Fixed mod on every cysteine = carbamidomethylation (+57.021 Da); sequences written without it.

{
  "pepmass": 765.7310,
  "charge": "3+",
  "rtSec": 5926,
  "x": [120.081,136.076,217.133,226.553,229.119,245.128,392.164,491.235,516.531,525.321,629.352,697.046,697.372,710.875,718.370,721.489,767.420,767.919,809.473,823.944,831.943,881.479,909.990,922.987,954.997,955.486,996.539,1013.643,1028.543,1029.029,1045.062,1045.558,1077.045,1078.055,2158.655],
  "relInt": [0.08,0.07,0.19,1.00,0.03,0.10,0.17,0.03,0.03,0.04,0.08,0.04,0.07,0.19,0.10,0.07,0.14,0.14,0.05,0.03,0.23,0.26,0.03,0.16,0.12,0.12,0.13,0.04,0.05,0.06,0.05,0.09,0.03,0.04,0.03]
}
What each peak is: y15++ at 881.479, y14++ at 831.943, y12++ at 710.875, internal PFM(ox) at 392.164, y13++ isotope at 767.919, y13++ at 767.420, y16++ at 954.997, y18+++ at 718.370, y18-CH4SO++ isotope at 1045.558, y11++ at 629.352, immonium F at 120.081, immonium Y at 136.076, y17++ at 1028.543, y18-CH4SO++ at 1045.062, y7 at 809.473, y4 at 525.321, internal PFM(ox)V at 491.235, y18++ at 1077.045
Peptide call: AAPFM(ox)VELYGMFINAVPRPR
Certainty: 99%
Precursor mass error: +0.3 ppm | Explained intensity: 47% | Observed mass: 2294.171 Da | Order not shown by the fragments: G10-I13, N14-V16, P17-R20

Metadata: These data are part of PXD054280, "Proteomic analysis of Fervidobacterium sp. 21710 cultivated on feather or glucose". Proteins extracted by bead-beating, short SDS-PAGE migration, single band excised, cysteines alkylated, trypsin digestion; peptides analysed on Orbitrap Exploris 480 in data-dependent mode; spectral counting. Protein digestion was performed with trypsin. MS used: Orbitrap Exploris 480.